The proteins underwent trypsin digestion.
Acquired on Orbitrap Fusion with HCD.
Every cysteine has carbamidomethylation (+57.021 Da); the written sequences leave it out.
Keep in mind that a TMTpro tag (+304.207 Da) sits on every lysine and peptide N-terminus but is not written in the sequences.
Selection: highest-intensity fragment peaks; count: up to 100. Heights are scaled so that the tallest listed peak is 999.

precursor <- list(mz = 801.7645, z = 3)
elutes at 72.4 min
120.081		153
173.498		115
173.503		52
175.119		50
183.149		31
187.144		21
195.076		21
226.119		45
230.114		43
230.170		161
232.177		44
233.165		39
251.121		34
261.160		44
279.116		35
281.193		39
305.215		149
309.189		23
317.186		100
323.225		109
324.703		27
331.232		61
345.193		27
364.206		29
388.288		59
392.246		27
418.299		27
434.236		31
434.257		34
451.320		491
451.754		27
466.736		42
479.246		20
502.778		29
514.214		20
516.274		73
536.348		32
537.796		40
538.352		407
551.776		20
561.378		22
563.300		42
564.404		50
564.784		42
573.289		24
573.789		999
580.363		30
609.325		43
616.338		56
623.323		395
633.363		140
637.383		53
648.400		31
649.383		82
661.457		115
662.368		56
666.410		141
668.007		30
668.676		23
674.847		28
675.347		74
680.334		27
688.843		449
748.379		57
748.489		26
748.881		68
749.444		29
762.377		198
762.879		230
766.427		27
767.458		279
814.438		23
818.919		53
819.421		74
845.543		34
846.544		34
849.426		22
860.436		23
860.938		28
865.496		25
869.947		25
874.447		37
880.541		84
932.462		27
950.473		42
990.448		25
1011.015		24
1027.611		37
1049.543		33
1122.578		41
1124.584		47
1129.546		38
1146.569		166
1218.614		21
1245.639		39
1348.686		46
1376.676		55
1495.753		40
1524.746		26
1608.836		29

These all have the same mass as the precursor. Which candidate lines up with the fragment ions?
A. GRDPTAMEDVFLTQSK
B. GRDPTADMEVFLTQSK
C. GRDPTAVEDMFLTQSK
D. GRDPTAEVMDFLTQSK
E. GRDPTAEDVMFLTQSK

E, sequence GRDPTAEDVMFLTQSK. Matched b and y ions stand at 13 for A, 13 for B, 15 for C, 14 for D and 18 for E.

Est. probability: 0.99
Annotation:
- y1, 451.32
- y2, 538.35
- y3, 666.41
- y4, 767.46
- y5, 880.54
- y6, 1027.61
- b3, 633.36
- b3(2+), 317.19
- b6(2+), 451.75
- b7(2+), 516.27
- b8, 1146.57
- b8(2+), 573.79
- b9, 1245.64
- b9(2+), 623.32
- b10, 1376.68
- b10(2+), 688.84
- b11(2+), 762.38
- b12(2+), 818.92
- y3-18, 648.40
- y3-17, 649.38
- y3-18(2+), 324.70
- y4-18, 749.44
- b3-17, 616.34
- b5-17, 814.44
- b8-17, 1129.55
- b8-18(2+), 564.78
- b10-17(2+), 680.33
- b13-18(2+), 860.44
- a10, 1348.69
- int. TQ, 230.11
- int. FL-28, 233.17
- int. MF-28, 251.12
- int. FL, 261.16
- int. MF, 279.12
- int. PTAED, 514.21
- imm F, 120.08
- intact tag, 305.22
- b11(2+)+i, 762.88
- b12(2+)+i, 819.42
- b13-18(2+)+i, 860.94